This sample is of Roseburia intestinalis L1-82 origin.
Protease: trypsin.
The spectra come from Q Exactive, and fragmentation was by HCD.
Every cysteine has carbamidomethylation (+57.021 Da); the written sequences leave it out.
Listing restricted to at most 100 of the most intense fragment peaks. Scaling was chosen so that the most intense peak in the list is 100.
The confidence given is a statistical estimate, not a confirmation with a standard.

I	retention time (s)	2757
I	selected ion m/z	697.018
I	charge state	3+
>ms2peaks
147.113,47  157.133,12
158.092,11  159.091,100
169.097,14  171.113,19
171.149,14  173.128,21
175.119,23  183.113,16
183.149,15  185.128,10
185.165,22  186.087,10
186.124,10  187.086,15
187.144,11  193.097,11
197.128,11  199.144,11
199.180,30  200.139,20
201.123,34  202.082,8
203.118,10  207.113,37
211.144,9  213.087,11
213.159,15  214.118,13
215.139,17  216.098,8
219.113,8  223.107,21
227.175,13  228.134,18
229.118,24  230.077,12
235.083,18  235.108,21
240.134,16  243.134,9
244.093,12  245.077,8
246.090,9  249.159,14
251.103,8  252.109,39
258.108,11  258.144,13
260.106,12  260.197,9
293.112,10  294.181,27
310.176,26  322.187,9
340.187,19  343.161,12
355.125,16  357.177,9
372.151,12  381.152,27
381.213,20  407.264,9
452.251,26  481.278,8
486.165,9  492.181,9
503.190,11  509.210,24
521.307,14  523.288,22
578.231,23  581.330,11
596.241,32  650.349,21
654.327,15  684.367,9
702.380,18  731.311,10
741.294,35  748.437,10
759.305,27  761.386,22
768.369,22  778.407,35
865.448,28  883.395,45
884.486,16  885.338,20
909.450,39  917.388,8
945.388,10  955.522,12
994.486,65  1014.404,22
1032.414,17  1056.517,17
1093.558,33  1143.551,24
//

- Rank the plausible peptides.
  - KPLEFSYEVLDNMAAAYK (0.99)

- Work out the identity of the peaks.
  147.113 (y1) | 310.176 (y2) | 381.213 (y3) | 452.251 (y4) | 523.288 (y5) | 654.327 (y6) | 684.367 (b6-H2O) | 702.380 (b6) | 768.369 (y7) | 865.448 (b7) | 883.395 (y8) | 994.486 (b8) | 1093.558 (b9)
Probably mixed in: NHEQSYWSFMQENLFK, charge 3, m/z 696.65; its peaks: 252.109 (b2) | 294.181 (y2) | 381.152 (b3) | 407.264 (y3) | 509.210 (b4) | 521.307 (y4) | 596.241 (b5) | 650.349 (y5) | 759.305 (b6) | 778.407 (y6) | 909.450 (y7) | 945.388 (b7) | 1032.414 (b8) | 1056.517 (y8) | 1143.551 (y9)